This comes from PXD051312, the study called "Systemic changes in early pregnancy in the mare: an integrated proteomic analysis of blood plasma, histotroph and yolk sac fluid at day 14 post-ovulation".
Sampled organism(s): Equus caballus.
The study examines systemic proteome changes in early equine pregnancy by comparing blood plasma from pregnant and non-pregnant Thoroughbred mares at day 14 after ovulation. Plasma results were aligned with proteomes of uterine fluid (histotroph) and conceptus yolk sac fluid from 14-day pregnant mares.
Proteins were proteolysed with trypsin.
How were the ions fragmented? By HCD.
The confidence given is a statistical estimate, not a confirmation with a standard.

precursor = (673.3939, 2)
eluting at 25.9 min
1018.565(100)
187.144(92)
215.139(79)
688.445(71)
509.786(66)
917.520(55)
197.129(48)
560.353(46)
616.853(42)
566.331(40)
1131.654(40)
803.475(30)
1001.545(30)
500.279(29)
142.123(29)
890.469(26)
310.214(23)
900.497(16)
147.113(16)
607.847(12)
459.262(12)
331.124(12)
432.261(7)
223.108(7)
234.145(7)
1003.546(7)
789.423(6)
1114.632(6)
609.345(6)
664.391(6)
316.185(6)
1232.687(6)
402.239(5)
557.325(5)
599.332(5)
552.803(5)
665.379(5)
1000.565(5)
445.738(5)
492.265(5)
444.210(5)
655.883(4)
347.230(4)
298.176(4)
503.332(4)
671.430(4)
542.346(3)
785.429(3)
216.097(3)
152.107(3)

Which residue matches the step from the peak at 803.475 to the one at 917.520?
The step is 114.045; asparagine (N) has residue mass 114.043 and matches it.

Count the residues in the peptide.
12 amino acid residues.

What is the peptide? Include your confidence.
ITITNDKGRLSK
Confidence in the match: confident, 99%

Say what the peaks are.
y1 = 147.113, y2 = 234.145, y3 = 347.230, y4 = 503.332, y5 = 560.353, y6 = 688.445, y7 = 803.475, y7(2+) = 402.239, y8 = 917.520, y8(2+) = 459.262, y9 = 1018.565, y9(2+) = 509.786, y10 = 1131.654, y10(2+) = 566.331, y11 = 1232.687, y11(2+) = 616.853, b2 = 215.139, b9(2+) = 500.279, y5-H2O = 542.346, y8-NH3 = 900.497, y9-H2O = 1000.565, y9-NH3 = 1001.545, y10-NH3 = 1114.632, y10-H2O(2+) = 557.325, y11-H2O(2+) = 607.847, b2-H2O = 197.129, b3-H2O = 310.214, a2 = 187.144, precursor-H2O(2+) = 664.391, int TN = 216.097, int TIT-H2O = 298.176, int TIT = 316.185, int TND = 331.124, int ITND = 444.210

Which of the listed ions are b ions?
b2 and b9.